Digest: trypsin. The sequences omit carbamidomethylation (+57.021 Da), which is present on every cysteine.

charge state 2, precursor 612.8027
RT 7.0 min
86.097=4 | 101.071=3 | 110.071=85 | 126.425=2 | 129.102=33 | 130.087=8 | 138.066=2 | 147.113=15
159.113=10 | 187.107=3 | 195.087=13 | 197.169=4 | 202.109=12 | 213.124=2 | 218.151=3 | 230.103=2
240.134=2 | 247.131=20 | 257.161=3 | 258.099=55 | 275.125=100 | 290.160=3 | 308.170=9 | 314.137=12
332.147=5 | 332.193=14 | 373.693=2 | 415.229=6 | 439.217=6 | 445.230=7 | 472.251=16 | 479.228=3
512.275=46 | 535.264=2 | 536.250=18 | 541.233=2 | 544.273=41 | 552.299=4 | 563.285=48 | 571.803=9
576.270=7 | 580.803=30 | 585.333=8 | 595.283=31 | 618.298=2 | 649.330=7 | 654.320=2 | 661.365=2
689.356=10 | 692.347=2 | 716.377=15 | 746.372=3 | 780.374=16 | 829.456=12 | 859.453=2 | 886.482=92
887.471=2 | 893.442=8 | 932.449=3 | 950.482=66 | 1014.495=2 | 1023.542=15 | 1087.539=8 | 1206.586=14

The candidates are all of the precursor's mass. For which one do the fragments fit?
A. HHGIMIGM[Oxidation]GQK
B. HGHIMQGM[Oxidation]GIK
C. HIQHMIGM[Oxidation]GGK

Option A. The b and y ions that match come to 16 for A, 10 for B and 3 for C.

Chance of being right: 99%
Assignments: 86.097: imm. L/I, 101.071: imm. Q, 110.071: imm. H, 129.102: y1-H2O, 130.087: y1-NH3, 147.113: y1, 195.087: HG internal, 247.131: a2, 257.161: y2-H2O, 275.125: b2, 308.170: HGI internal, 314.137: b3-H2O, 332.147: b3, 332.193: y3, 373.693: b7 2+, 415.229: y4-CH4SO, 445.230: b4, 472.251: y5-CH4SO, 479.228: y4, 512.275: y10-CH4SO 2+, 536.250: y5, 544.273: y10 2+, 576.270: b5, 580.803: precursor-CH4SO 2+, 585.333: y6-CH4SO, 649.330: y6, 661.365: a6, 689.356: b6, 716.377: y7-CH4SO, 746.372: b7, 780.374: y7, 829.456: y8-CH4SO, 886.482: y9-CH4SO, 950.482: y9, 1014.495: b10-CH4SO, 1023.542: y10-CH4SO, 1087.539: y10